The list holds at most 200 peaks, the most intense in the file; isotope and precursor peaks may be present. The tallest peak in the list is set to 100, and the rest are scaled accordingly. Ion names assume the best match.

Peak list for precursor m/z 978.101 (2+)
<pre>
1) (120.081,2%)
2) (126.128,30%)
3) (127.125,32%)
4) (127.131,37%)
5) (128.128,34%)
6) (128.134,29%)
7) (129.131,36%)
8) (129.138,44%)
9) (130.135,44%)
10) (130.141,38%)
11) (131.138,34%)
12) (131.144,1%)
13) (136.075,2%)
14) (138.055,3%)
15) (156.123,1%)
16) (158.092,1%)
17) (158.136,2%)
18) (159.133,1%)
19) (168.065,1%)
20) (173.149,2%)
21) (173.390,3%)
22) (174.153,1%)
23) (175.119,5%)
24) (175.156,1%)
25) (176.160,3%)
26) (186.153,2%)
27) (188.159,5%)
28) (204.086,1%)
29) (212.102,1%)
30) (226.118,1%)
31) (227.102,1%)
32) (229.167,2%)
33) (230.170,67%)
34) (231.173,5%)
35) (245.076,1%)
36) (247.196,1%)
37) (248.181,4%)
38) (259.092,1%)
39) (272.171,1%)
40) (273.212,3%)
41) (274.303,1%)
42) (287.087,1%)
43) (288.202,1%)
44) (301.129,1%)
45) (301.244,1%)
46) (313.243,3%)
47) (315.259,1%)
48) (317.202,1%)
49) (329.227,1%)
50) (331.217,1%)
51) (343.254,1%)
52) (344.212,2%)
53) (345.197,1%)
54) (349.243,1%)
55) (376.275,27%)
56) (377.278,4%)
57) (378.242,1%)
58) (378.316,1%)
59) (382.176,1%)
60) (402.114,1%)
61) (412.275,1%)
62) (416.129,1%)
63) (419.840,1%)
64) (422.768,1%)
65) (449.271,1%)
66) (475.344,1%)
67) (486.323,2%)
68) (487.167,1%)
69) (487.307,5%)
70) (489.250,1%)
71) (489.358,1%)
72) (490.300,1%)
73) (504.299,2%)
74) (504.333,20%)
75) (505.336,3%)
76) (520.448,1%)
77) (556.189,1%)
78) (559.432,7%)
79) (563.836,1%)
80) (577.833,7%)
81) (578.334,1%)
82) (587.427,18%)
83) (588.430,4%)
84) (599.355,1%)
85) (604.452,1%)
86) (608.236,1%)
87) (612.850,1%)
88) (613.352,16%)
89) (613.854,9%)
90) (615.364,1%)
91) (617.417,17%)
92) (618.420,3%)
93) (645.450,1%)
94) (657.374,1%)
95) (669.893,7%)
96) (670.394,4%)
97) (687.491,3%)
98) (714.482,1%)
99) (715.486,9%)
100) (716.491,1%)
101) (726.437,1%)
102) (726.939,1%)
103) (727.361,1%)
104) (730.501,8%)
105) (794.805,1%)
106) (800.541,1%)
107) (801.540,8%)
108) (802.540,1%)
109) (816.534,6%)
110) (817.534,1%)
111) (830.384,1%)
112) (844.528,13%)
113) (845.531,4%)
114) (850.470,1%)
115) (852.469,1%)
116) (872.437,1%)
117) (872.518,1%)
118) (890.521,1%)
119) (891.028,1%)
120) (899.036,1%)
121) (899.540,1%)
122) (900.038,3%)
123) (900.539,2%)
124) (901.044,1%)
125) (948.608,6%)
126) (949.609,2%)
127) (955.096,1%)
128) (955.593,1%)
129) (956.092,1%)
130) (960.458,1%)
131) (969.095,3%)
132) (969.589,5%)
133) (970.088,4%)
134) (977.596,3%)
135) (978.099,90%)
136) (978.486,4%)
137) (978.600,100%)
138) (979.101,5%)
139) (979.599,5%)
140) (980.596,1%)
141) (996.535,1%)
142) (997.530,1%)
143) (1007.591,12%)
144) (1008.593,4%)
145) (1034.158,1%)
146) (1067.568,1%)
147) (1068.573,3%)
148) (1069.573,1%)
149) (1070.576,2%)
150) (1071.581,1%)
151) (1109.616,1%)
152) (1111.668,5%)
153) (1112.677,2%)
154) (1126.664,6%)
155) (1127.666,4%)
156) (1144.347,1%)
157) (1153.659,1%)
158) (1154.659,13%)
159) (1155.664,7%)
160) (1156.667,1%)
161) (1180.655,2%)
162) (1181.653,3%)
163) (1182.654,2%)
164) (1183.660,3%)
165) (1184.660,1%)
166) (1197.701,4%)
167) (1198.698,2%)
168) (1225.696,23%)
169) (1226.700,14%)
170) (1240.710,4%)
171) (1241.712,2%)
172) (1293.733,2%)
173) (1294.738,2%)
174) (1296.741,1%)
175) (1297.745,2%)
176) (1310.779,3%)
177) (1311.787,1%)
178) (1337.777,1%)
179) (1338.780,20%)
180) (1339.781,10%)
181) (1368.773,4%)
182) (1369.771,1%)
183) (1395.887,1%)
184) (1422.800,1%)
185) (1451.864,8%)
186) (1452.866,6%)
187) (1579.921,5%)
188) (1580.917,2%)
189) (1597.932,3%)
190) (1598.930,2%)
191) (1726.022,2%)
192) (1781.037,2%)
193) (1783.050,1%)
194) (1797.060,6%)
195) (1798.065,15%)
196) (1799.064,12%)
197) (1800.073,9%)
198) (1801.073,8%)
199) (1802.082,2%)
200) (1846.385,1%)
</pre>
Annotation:
376.275: y(1)
504.333: y(2)
617.417: y(3)
730.501: y(4)
801.540: y(5)
948.608: y(6)
1111.668: y(7)
1240.710: y(8)
1368.773: y(9)
587.427: b(1)
715.486: b(2)
844.528: b(3)
1007.591: b(4)
1154.659: b(5)
577.833: b(5)++
1225.696: b(6)
613.352: b(6)++
1338.780: b(7)
669.893: b(7)++
1451.864: b(8)
726.437: b(8)++
1579.921: b(9)
486.323: y(2)-H2O
487.307: y(2)-NH3
559.432: a(1)
687.491: a(2)
816.534: a(3)
979.599: a(4)
1126.664: a(5)
1197.701: a(6)
1310.779: a(7)
969.095: prec-H2O++
969.589: prec-NH3++
978.099: prec++
382.176: YFA internal
120.081: immonium F
136.075: immonium Y
230.170: tag ion
126.128: reporter ion
127.125: reporter ion
127.131: reporter ion
128.128: reporter ion
128.134: reporter ion
129.131: reporter ion
129.138: reporter ion
130.135: reporter ion
130.141: reporter ion
131.138: reporter ion
131.144: reporter ion
231.173: tag ion isotope
377.278: y(1) isotope
505.336: y(2) isotope
578.334: b(5)++ isotope
588.430: b(1) isotope
613.854: b(6)++ isotope
618.420: y(3) isotope
670.394: b(7)++ isotope
716.491: b(2) isotope
726.939: b(8)++ isotope
802.540: y(5) isotope
817.534: a(3) isotope
845.531: b(3) isotope
949.609: y(6) isotope
970.088: prec-NH3++ isotope
978.600: prec++ isotope
979.101: prec++ 2nd isotope
980.596: a(4) isotope
1008.593: b(4) isotope
1112.677: y(7) isotope
1127.666: a(5) isotope
1155.664: b(5) isotope
1156.667: b(5) 2nd isotope
1198.698: a(6) isotope
1226.700: b(6) isotope
1241.712: y(8) isotope
1311.787: a(7) isotope
1339.781: b(7) isotope
1369.771: y(9) isotope
1452.866: b(8) isotope
1580.917: b(9) isotope
ID: [TMT6plex]-K[TMT6plex]QEYFAIIQK[TMT6plex] (confident, 99%)
Formula: C84[13C]12H154N17[15N]3O22 | Calculated monoisotopic mass: 1954.1860 Da | Cleavages seen: 9 of 9 | Measured neutral mass: 1954.187 Da | Order not fixed by the main ion series: none

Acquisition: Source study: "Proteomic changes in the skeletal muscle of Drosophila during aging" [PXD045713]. Taxonomy: Drosophila melanogaster. Recorded for this sample: run type: fraction series; strain: w1118; material: thorax (skeletal muscle), male; mixed conditions: age 1 week and 8 weeks; fraction: 10. Enzyme used for proteolysis: trypsin. How were the spectra acquired? On Orbitrap Fusion, using HCD.